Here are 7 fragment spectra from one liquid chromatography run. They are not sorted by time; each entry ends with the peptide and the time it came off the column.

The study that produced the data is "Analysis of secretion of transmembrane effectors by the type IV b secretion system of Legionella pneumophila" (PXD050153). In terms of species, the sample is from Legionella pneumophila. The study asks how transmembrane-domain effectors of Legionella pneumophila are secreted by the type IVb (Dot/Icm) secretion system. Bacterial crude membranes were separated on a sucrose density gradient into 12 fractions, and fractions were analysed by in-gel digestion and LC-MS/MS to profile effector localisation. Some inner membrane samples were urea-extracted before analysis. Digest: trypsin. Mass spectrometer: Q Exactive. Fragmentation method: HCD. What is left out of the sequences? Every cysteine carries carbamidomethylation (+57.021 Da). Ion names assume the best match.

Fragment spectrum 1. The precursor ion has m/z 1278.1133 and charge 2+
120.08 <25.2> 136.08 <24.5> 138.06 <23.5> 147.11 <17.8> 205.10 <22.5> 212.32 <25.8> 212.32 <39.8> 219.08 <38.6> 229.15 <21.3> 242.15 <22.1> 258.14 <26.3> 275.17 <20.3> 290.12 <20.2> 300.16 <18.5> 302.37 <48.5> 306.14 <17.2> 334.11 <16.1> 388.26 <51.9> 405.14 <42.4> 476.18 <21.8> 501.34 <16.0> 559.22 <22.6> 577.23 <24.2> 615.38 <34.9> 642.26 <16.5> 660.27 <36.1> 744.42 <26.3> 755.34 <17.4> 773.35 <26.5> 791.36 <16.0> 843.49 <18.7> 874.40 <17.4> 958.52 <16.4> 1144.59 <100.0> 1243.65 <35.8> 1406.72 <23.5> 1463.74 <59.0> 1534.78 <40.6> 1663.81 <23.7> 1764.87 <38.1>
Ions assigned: 136.08 (immonium Y); 147.11 (y1); 219.08 (b2); 242.15 (internal IQ); 258.14 (y2-NH3); 275.17 (y2); 290.12 (b3); 334.11 (internal M[Oxidation]AD); 388.26 (y3); 405.14 (b4); 476.18 (b5); 501.34 (y4); 559.22 (b6-H2O); 577.23 (b6); 615.38 (y5); 660.27 (b7-H2O); 744.42 (y6); 773.35 (b8-H2O); 791.36 (b8); 843.49 (y7); 874.40 (b9-H2O); 958.52 (y8); 1144.59 (y10); 1243.65 (y11); 1406.72 (y12); 1463.74 (y13); 1534.78 (y14); 1663.81 (y15); 1764.87 (y16)
Best hit: AM[Oxidation]ADATTLTEAGYVGEDVENIIQK
Match confidence: very strong, 99%
RT (min): 45.4

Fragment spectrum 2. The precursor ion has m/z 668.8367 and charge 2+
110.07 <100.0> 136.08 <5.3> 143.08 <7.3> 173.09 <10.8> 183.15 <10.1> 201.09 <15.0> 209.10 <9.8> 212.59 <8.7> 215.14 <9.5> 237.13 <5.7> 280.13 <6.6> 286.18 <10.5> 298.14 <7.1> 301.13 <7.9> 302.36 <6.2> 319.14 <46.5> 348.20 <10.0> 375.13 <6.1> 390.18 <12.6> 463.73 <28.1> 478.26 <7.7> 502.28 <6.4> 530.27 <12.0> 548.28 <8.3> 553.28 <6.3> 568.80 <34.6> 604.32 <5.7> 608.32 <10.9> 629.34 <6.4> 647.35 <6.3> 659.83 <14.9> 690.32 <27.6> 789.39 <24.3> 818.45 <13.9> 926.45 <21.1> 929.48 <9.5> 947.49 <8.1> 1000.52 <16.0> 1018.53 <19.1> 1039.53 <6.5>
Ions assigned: 110.07 (immonium H); 136.08 (immonium Y); 173.09 (a2); 201.09 (b2); 209.10 (internal AH); 237.13 (internal HV); 280.13 (b3-H2O); 298.14 (b3); 301.13 (y2-H2O); 319.14 (y2); 348.20 (internal PLH); 390.18 (y3); 463.73 (y8²⁺); 530.27 (b5-H2O); 548.28 (b5); 568.80 (y10²⁺); 604.32 (y11²⁺); 629.34 (b6-H2O); 647.35 (b6); 659.83 (p-H2O²⁺); 690.32 (y6); 789.39 (y7); 926.45 (y8); 929.48 (b9-H2O); 947.49 (b9); 1000.52 (b10-H2O); 1018.53 (b10); 1039.53 (y9)
Best hit: EAPLHVSNVAHY
Match confidence: very strong, 99%
RT (min): 19.5

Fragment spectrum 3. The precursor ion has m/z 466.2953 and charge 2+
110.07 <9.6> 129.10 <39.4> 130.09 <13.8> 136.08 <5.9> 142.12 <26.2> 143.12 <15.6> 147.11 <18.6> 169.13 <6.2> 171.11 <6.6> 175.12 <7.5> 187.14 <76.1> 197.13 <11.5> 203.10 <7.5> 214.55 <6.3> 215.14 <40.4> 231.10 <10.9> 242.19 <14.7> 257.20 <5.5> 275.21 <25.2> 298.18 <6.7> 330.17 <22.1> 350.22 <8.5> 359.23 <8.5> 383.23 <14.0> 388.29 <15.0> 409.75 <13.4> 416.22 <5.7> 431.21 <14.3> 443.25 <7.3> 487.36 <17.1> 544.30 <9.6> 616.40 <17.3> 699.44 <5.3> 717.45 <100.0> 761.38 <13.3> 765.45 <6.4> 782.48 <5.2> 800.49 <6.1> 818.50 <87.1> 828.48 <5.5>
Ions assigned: 129.10 (y1-H2O); 130.09 (y1-NH3); 147.11 (y1); 187.14 (a2); 197.13 (b2-H2O); 203.10 (internal TT); 215.14 (b2); 231.10 (internal TE); 242.19 (internal IK); 257.20 (y2-H2O); 275.21 (y2); 298.18 (b3-H2O); 330.17 (internal TEV); 350.22 (y6-H2O²⁺); 359.23 (y6²⁺); 388.29 (y3); 409.75 (y7²⁺); 431.21 (internal TTEV); 443.25 (internal TEVI); 487.36 (y4); 544.30 (b5); 616.40 (y5); 699.44 (y6-H2O); 717.45 (y6); 800.49 (y7-H2O); 818.50 (y7)
Best hit: ITTEVIKK
Match confidence: very strong, 99%
RT (min): 11.2

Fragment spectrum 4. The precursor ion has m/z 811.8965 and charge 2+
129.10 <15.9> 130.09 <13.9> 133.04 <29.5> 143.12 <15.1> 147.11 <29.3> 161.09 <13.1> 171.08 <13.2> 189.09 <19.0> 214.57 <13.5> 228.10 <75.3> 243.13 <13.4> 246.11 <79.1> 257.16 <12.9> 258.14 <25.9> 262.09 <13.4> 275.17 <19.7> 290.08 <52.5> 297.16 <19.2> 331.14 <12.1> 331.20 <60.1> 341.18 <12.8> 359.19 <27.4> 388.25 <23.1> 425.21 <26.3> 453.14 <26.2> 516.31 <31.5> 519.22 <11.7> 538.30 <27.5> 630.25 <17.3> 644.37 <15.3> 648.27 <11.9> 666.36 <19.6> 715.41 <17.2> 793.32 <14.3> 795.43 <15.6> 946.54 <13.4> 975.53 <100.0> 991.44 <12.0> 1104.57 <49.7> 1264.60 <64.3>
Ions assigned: 129.10 (y1-H2O); 130.09 (y1-NH3); 133.04 (immonium C(cam)); 147.11 (y1); 161.09 (a2); 171.08 (b2-H2O); 189.09 (b2); 228.10 (b3-H2O); 246.11 (b3); 257.16 (y2-H2O); 258.14 (y2-NH3); 262.09 (internal CE-CO); 275.17 (y2); 290.08 (internal CE); 297.16 (internal PAQ); 331.14 (internal GLC); 331.20 (a4); 341.18 (b4-H2O); 359.19 (b4); 388.25 (y3); 425.21 (internal PAQQ); 453.14 (internal CEY); 516.31 (y4); 519.22 (b5); 538.30 (internal PAQQL); 630.25 (b6-H2O); 644.37 (y5); 648.27 (b6); 666.36 (internal PAQQLQ); 715.41 (y6); 793.32 (b7-H2O); 795.43 (y7-NH3); 975.53 (y8); 1104.57 (y9); 1264.60 (y10)
Best hit: TSGLCEYPAQQLQK
Match confidence: very strong, 99%
RT (min): 21.9

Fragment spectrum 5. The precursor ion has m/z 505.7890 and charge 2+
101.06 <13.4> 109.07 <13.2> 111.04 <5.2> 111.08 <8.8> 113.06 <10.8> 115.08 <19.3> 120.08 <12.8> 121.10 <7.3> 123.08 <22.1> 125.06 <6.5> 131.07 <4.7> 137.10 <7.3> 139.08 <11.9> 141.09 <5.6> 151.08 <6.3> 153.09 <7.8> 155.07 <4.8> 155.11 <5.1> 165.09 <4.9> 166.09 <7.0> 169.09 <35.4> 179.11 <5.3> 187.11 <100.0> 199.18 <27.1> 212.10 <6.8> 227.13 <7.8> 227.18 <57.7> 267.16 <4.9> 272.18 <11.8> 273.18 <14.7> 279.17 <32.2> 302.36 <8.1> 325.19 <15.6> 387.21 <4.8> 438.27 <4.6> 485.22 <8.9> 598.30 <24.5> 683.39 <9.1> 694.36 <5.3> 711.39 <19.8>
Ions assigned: 187.11 (y2); 325.19 (b3); 387.21 (internal LCI); 438.27 (b4); 485.22 (internal PNLC); 598.30 (b5); 683.39 (a6); 694.36 (b6-NH3); 711.39 (b6)
Best hit: IPNLCILPA
Match confidence: very strong, 99%
RT (min): 45.5

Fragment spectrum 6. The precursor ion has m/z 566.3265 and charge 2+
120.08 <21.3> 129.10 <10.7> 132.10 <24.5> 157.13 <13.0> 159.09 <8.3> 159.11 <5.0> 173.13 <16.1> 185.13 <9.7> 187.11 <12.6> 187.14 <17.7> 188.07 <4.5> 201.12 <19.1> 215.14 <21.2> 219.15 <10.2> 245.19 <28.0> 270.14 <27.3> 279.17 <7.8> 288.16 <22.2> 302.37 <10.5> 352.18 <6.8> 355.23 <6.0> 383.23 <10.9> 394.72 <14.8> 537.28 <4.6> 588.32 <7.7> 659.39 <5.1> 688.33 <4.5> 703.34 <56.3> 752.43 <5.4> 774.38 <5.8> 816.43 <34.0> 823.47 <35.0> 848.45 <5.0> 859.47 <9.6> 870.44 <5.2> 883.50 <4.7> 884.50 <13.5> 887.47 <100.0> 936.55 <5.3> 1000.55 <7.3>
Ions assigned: 132.10 (y1); 157.13 (internal IA-CO); 185.13 (internal IA); 245.19 (y2); 352.18 (b6²⁺); 588.32 (b5); 703.34 (b6); 752.43 (b7-CH4SO); 816.43 (b7); 823.47 (b8-CH4SO); 859.47 (a8); 870.44 (b8-NH3); 887.47 (b8); 936.55 (b9-CH4SO); 1000.55 (b9)
Best hit: KAM[Oxidation]LQDIAIL
Match confidence: very strong, 99%
RT (min): 35.9

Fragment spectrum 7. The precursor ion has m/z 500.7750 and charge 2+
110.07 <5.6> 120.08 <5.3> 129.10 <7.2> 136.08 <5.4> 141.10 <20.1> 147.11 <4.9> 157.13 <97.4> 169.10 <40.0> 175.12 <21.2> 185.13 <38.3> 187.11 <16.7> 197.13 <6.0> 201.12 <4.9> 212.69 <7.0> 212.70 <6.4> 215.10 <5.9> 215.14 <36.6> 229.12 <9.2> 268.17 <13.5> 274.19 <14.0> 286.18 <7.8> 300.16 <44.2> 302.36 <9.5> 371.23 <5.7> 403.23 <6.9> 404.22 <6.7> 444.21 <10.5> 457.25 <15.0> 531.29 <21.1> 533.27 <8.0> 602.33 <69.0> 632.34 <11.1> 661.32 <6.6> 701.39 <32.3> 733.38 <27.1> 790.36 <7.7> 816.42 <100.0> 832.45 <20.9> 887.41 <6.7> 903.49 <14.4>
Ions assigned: 141.10 (a2); 169.10 (b2); 175.12 (y1); 268.17 (b3); 300.16 (internal VEA); 371.23 (internal AVTV); 404.22 (y4); 533.27 (y5); 632.34 (y6); 733.38 (y7); 832.45 (y8); 903.49 (y9)
Best hit: PAVTVEAGTR
Match confidence: very strong, 99%
RT (min): 19.2